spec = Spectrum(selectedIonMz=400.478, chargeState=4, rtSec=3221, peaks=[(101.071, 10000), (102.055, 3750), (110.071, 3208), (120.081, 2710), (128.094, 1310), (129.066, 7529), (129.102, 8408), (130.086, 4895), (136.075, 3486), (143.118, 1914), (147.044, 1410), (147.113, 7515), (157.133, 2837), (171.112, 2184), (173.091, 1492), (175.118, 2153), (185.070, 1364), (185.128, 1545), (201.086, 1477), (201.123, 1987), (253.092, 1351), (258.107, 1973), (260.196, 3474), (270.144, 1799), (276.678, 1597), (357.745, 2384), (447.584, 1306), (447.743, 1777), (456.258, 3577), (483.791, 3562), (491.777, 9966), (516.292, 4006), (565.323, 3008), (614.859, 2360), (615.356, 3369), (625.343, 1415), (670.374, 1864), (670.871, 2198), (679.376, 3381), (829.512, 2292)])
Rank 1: IGAEVYHN(+0.98)LKNVIK (favoured, 80%) / IGAEVYHNLKN(+0.98)VIK (outside chance, 20%)
Localization is not certain.
Protein: Alpha-enolase (ENO1, P06733)
Protein positions: 184-197
Species: Homo sapiens
Fragment ions, assuming the first: 147.11 y1 | 260.20 y2 | 357.75 y6 2+ | 829.51 y7 | 483.79 y8 2+ | 565.32 y9 2+ | 614.86 y10 2+ | 679.38 y11 2+ | 171.11 b2 | 129.10 y1-H2O | 130.09 y1-NH3 | 670.37 y11-H2O 2+ | 143.12 a2 | 258.11 internal GAE | 102.06 immonium E | 110.07 immonium H | 136.08 immonium Y | 615.36 y10 2+ isotope | 670.87 y11-H2O 2+ isotope

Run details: Sample species: Homo sapiens. Sample conditions: material: ejaculated spermatozoa. Protein digestion was performed with trypsin. The experiment used HCD for fragmentation.